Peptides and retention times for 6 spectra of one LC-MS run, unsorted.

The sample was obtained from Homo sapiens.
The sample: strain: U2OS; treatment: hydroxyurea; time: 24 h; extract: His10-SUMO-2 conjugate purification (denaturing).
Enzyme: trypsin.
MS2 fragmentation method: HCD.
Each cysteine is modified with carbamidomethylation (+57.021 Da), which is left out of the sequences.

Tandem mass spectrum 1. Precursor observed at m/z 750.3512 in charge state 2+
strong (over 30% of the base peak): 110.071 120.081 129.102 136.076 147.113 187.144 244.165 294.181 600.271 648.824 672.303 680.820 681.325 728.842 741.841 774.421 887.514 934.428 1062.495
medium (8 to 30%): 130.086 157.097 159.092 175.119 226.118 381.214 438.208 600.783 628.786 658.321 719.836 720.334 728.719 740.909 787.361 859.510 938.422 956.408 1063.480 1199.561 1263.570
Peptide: [Carbamyl]-LSGHQFENYSFK
Conf.: very strong, 99%
Runners-up: none close
Explained peaks:
| m/z | ion |
|---|---|
| 110.071 | immonium H |
| 120.081 | immonium F |
| 129.102 | a1 |
| 130.086 | y1-NH3 |
| 136.076 | immonium Y |
| 147.113 | y1 |
| 157.097 | b1 |
| 226.118 | b2-H2O |
| 294.181 | y2 |
| 381.214 | y3 |
| 438.208 | b4 |
| 600.271 | y9^2+ |
| 628.786 | y10^2+ |
| 658.321 | y5 |
| 672.303 | y11^2+ |
| 741.841 | parent-NH3^2+ |
| 787.361 | y6 |
| 934.428 | y7 |
| 938.422 | b8-H2O |
| 956.408 | b8 |
| 1062.495 | y8 |
| 1199.561 | y9 |
Recorded at 70.5 min

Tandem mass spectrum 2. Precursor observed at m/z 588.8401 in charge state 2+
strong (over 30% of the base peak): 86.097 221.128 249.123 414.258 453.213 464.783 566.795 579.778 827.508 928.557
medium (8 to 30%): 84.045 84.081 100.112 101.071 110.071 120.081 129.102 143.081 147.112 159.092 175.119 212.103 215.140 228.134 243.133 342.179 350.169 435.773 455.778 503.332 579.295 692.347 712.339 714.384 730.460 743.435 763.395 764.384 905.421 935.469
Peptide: TFTPNIISRK
Conf.: very strong, 99%
Runners-up: none close
Explained peaks:
| m/z | ion |
|---|---|
| 84.081 | immonium K-NH3 |
| 86.097 | immonium L/I |
| 120.081 | immonium F |
| 129.102 | y1-H2O |
| 147.112 | y1 |
| 212.103 | int. PN |
| 221.128 | a2 |
| 228.134 | int. NI |
| 249.123 | b2 |
| 350.169 | b3 |
| 414.258 | y7^2+ |
| 455.778 | y8-H2O^2+ |
| 464.783 | y8^2+ |
| 503.332 | y4 |
| 730.460 | y6 |
| 827.508 | y7 |
| 928.557 | y8 |
Recorded at 42.2 min

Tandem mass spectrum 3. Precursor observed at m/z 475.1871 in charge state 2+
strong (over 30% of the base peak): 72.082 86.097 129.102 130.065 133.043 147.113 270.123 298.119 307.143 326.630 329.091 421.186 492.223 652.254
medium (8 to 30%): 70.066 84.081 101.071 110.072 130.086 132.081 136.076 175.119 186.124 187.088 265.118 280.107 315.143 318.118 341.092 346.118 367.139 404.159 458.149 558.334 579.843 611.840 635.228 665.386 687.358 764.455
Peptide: [Gln->pyro-Glu]-QWCANCK
Conf.: very strong, 99%
Runners-up: none close
Explained peaks:
| m/z | ion |
|---|---|
| 84.081 | immonium K-NH3 |
| 101.071 | immonium Q |
| 129.102 | y1-H2O |
| 130.086 | y1-NH3 |
| 133.043 | immonium C(cam) |
| 147.113 | y1 |
| 270.123 | a2 |
| 280.107 | b2-H2O |
| 298.119 | b2 |
| 307.143 | y2 |
| 318.118 | y5-NH3^2+ |
| 326.630 | y5^2+ |
| 346.118 | int. CAN |
| 404.159 | y3-NH3 |
| 421.186 | y3 |
| 458.149 | b3 |
| 492.223 | y4 |
| 635.228 | y5-NH3 |
| 652.254 | y5 |
Recorded at 32.7 min

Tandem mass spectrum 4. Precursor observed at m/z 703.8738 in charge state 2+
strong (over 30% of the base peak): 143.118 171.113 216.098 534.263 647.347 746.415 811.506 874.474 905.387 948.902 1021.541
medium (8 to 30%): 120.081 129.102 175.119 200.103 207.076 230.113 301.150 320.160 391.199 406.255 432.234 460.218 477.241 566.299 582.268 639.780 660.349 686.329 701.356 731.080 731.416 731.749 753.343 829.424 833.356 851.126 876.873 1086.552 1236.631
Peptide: GISQFQVLGSQSR
Conf.: very strong, 99%
Runners-up: none close
Explained peaks:
| m/z | ion |
|---|---|
| 120.081 | immonium F |
| 143.118 | a2 |
| 171.113 | b2 |
| 175.119 | y1 |
| 216.098 | int. SQ |
| 460.218 | y4-NH3 |
| 477.241 | y4 |
| 534.263 | y5 |
| 566.299 | y10-H2O^2+ |
| 647.347 | y6 |
| 746.415 | y7 |
| 874.474 | y8 |
| 1021.541 | y9 |
| 1236.631 | y11 |
Recorded at 62.5 min

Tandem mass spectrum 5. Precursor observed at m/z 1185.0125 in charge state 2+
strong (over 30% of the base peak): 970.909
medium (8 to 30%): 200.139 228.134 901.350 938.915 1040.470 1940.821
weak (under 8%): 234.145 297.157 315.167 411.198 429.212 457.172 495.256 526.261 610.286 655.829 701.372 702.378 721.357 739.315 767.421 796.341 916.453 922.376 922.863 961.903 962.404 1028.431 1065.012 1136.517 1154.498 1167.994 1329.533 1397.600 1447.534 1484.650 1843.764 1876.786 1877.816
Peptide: NISNPPDM[Oxidation]SGWNPFGEDNFSK
Conf.: very strong, 99%
Runners-up: none close
Explained peaks:
| m/z | ion |
|---|---|
| 200.139 | a2 |
| 228.134 | b2 |
| 234.145 | y2 |
| 297.157 | b3-H2O |
| 315.167 | b3 |
| 411.198 | b4-H2O |
| 429.212 | b4 |
| 457.172 | int. PPDM[Oxidation] |
| 495.256 | y4 |
| 526.261 | b5 |
| 610.286 | y5 |
| 739.315 | y6 |
| 796.341 | y7 |
| 922.376 | y16^2+ |
| 938.915 | y17-CH4SO^2+ |
| 961.903 | y17-H2O^2+ |
| 962.404 | y17-NH3^2+ |
| 970.909 | y17^2+ |
| 1040.470 | y9 |
| 1136.517 | y10-H2O |
| 1154.498 | y10 |
| 1329.533 | b12 |
| 1397.600 | y12 |
| 1484.650 | y13 |
| 1843.764 | y16 |
| 1940.821 | y17 |
Recorded at 87.5 min

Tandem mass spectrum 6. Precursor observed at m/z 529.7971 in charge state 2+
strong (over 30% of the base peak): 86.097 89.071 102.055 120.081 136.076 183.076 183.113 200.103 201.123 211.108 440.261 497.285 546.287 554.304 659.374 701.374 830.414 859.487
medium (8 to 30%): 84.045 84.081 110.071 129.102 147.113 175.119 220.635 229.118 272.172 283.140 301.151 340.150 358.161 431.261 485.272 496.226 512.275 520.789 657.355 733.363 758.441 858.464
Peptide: AQTVLN[Deamidated]GNLK
Conf.: very strong, 99%
Runners-up: none close
Explained peaks:
| m/z | ion |
|---|---|
| 84.045 | immonium Q-NH3 |
| 84.081 | immonium K-NH3 |
| 86.097 | immonium L/I |
| 129.102 | y1-H2O |
| 147.113 | y1 |
| 183.076 | b2-NH3 |
| 200.103 | b2 |
| 283.140 | b3-H2O |
| 301.151 | b3 |
| 431.261 | y4 |
| 485.272 | y9-H2O^2+ |
| 520.789 | parent-H2O^2+ |
| 546.287 | y5 |
| 659.374 | y6 |
| 758.441 | y7 |
| 859.487 | y8 |
Recorded at 36.4 min